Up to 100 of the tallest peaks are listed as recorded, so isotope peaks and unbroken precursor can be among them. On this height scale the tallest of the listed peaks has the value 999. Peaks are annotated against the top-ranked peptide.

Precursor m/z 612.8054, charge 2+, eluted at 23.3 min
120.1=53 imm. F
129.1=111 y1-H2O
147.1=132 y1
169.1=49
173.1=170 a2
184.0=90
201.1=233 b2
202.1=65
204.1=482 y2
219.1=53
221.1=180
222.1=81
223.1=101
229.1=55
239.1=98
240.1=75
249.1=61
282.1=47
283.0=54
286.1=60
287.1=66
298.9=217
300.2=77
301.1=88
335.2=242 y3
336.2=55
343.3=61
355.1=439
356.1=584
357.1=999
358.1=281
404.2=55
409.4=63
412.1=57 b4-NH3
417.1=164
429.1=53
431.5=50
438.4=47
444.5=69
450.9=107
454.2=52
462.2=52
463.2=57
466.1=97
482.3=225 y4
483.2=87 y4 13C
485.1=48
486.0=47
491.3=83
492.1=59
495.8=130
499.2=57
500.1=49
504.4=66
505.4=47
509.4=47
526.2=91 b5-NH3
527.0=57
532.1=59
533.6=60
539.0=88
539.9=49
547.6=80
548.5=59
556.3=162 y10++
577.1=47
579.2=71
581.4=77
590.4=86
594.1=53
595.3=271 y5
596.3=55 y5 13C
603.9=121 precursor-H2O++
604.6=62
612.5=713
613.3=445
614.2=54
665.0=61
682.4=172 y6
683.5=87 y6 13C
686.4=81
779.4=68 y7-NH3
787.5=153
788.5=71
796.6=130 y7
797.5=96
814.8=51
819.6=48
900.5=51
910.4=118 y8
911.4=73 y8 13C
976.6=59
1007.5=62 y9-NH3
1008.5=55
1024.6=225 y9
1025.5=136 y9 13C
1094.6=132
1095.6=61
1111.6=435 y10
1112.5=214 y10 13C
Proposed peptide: ISNNNSIFMGK, probability 99%
Molecular formula: C52H85N15O17S | Theoretical neutral mass: 1223.5969 Da | Precursor error: -0.5 ppm | Matched intensity: 33% | Backbone bonds with an ion: 10 of 10 | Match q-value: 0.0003 | Protein: 2-isopropylmalate synthase (leuA, B8I1T7) | Protein positions: 466-476 | Measured neutral mass: 1223.596 Da | Order not fixed by the main ion series: none

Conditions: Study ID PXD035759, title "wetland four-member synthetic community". Conditions of this sample: organism: Ruminiclostridium cellulolyticum + Desulfovibrio vulgaris + Methanospirillum hungatei + Methanosaeta concilii; strain: H10 + Hildenborough + JF-1 + GP6; material: cells (quad-culture cell pellet); medium: modified VM medium with 10 g/L cellulose. Protein digestion was performed with trypsin. Spectra were acquired by HCD fragmentation; the instrument was LTQ Orbitrap Elite. Low-resolution MS/MS; allow 0.5 m/z on fragment masses.